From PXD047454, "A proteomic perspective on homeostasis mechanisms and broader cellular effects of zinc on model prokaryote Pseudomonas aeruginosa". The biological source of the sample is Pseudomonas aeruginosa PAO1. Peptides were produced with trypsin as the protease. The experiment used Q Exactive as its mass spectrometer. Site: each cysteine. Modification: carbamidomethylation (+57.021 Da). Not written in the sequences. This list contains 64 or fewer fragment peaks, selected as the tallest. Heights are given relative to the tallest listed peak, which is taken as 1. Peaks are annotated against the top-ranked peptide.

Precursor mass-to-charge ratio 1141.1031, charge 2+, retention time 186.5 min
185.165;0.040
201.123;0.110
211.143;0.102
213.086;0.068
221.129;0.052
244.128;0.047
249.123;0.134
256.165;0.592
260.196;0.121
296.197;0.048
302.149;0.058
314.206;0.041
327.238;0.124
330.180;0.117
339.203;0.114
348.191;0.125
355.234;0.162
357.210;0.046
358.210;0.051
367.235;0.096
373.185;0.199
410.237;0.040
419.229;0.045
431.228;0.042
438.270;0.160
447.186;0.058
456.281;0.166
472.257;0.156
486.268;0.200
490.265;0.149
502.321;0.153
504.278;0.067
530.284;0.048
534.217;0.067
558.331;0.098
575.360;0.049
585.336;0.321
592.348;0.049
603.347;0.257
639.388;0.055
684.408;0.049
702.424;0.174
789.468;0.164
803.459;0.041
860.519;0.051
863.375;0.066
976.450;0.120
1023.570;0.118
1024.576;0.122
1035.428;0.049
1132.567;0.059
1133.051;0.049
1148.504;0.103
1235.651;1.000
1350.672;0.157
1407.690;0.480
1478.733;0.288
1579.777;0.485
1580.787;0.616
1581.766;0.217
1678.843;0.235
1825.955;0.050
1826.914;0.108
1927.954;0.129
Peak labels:
1235.65,y11
1580.79,b16 M+1
256.17,b3
1579.78,b16
1407.69,y13
585.34,b6-18
1478.73,y14
603.35,b6
1678.84,y16
702.42,b7
456.28,b5
789.47,y7
355.23,b4
438.27,b5-18
1350.67,y12
502.32,y4
249.12,internal TF
348.19,internal VTF
327.24,a4
1024.58,y9 M+1
260.20,y2
1023.57,y9
330.18,internal VTF-18
201.12,internal VT
213.09,internal DP
534.22,internal PDYAS
1132.57,parent-17^2+
447.19,internal PDYA
221.13,internal TF-28
860.52,y8
684.41,b7-18
296.20,internal LVT-18
419.23,internal FVTA
314.21,internal LVT
803.46,b8
Interpretation: AALVTFVTAGDPDYASSLEILK
Probability: 99%
Chemical formula: C104H165N23O34; Calculated mass: 2280.1889 Da; Intensity explained: 73%; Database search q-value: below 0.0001; Taxon: Pseudomonas aeruginosa; Observed mass: 2280.192 Da